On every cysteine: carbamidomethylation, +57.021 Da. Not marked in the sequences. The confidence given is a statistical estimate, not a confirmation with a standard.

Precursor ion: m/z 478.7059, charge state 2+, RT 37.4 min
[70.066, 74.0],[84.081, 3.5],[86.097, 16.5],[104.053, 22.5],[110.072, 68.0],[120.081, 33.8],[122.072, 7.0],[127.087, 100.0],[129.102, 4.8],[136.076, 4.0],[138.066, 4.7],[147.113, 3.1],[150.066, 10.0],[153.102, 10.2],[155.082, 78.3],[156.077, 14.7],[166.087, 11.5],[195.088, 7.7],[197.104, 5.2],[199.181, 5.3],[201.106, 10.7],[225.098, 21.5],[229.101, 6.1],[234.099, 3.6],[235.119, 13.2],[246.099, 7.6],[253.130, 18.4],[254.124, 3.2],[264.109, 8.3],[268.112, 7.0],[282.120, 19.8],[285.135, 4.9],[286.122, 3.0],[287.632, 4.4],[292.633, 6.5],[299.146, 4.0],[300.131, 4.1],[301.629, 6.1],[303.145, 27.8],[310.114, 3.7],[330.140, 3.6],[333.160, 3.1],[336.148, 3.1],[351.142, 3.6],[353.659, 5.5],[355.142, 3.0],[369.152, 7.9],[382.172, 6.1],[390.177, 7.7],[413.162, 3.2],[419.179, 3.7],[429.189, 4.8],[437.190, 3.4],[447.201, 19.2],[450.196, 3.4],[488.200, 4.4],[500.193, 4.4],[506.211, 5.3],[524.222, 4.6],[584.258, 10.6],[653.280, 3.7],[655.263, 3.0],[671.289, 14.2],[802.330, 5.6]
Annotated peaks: 70.066 = Imm-P | 104.053 = Imm-M | 110.072 = Imm-H | 120.081 = Imm-F | 127.087 = a2 | 155.082 = b2 | 166.087 = y1 | 195.088 = internal HG | 197.104 = internal SH-CO | 201.106 = internal PM-CO | 225.098 = internal SH | 229.101 = internal PM | 264.109 = internal SHG-H2O | 268.112 = b3-H2O | 282.120 = internal SHG | 285.135 = y2-H2O | 286.122 = b3 | 292.633 = y5(2+) | 303.145 = y2 | 336.148 = y6(2+) | 355.142 = b4-H2O | 369.152 = internal SHGS | 390.177 = y3 | 413.162 = internal MSHG | 419.179 = internal HGSH | 429.189 = y4-H2O | 447.201 = y4 | 450.196 = y8(2+) | 584.258 = y5 | 653.280 = y6-H2O | 671.289 = y6 | 802.330 = y7
Putative peptide: GPMSHGSHF, probability 99%
Theoretical neutral mass: 955.3970 Da | Explained intensity: 75% | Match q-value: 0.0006 | From protein: Large ribosomal subunit protein uL3 (rplC, P60448) | Protein positions: 139-147 | Precursor neutral mass: 955.397 Da | Termini: one end was not made by the enzyme | Stretches of unproven order: none

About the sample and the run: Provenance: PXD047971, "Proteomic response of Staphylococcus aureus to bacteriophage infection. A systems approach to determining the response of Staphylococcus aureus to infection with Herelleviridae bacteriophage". The analysed material came from Staphylococcus aureus. Sample conditions: strain: SA191REV (sequence type 239); material: cells; medium: LB. Proteins were subjected to digestion with trypsin. Instrument | Q Exactive HF.